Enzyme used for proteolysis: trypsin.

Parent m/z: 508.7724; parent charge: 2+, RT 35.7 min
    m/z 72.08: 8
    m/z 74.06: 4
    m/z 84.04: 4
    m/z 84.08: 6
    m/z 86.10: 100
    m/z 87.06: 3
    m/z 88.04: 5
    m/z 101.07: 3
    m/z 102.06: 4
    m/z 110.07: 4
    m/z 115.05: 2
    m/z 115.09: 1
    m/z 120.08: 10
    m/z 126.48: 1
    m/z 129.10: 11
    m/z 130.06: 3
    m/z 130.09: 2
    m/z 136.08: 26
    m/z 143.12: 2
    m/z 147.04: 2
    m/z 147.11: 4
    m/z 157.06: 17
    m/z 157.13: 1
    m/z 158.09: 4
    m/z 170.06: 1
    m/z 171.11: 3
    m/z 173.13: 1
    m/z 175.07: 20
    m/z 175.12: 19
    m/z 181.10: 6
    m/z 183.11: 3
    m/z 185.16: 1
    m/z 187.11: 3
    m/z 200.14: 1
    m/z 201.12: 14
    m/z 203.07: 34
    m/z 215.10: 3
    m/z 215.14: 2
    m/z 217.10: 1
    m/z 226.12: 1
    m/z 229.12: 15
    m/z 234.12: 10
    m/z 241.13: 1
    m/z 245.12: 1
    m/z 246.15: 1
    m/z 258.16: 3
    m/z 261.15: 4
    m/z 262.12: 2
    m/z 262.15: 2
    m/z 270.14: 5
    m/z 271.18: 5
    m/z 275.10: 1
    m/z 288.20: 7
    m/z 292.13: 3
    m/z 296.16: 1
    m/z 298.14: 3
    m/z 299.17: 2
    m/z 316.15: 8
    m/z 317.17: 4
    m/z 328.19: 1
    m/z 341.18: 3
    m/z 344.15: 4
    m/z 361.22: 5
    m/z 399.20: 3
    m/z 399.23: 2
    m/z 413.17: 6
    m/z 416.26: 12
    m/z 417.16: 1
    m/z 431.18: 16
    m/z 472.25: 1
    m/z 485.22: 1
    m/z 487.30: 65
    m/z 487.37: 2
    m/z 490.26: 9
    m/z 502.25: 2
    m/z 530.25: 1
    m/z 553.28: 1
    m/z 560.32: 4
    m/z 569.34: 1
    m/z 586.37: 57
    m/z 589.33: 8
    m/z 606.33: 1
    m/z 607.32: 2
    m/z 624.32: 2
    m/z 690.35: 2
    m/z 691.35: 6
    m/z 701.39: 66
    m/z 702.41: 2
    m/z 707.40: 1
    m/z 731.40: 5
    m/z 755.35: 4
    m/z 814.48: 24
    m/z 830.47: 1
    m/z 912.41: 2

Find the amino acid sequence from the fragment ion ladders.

The neutral mass of the precursor (m/z 508.7724, 2+) is 1015.530 Da.

y series, C-terminal end first, starting from the mass of water plus a proton (19.018):
y1 175.12: +156.10 = R
y2 288.20: +113.08 = L/I
y3 416.26: +128.06 = Q
y4 487.30: +71.04 = A
y5 586.37: +99.07 = V
y6 701.39: +115.02 = D
y7 814.48: +113.09 = L/I
Going from the last y ion to the whole peptide (MH+): 202.06 = a gap that could be D + S

Here is the b series, read from the N-terminus and starting from a proton (1.007):
b2 203.07: +202.06 = a gap that could be A + M, or D + S
b3 316.15: +113.08 = L/I
b4 431.18: +115.03 = D

These singly charged ions give only part of the sequence: <202.06>LDVAQLR. Mass does not tell L from I, so L stands for either.

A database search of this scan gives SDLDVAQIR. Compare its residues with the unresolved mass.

SD accounts for the 202.06 gap (calc. 202.059).
The peptide's calculated mass is 1015.530 Da.

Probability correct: 99%
Marked peaks:
* 175.12 = y1
* 288.20 = y2
* 416.26 = y3
* 487.30 = y4
* 586.37 = y5
* 701.39 = y6
* 814.48 = y7
* 203.07 = b2
* 316.15 = b3
* 431.18 = b4
* 158.09 = y1-NH3
* 271.18 = y2-NH3
* 399.23 = y3-NH3
* 569.34 = y5-NH3
* 298.14 = b3-H2O
* 413.17 = b4-H2O
* 175.07 = a2
* 143.12 = int VA-CO
* 171.11 = int VA
* 187.11 = int DV-CO
* 201.12 = int DL-CO
* 215.10 = int DV
* 229.12 = int DL
* 299.17 = int VAQ
* 328.19 = int LDV
* 344.15 = int DLD
* 84.04 = imm Q-NH3
* 86.10 = imm L/I
* 88.04 = imm D
* 101.07 = imm Q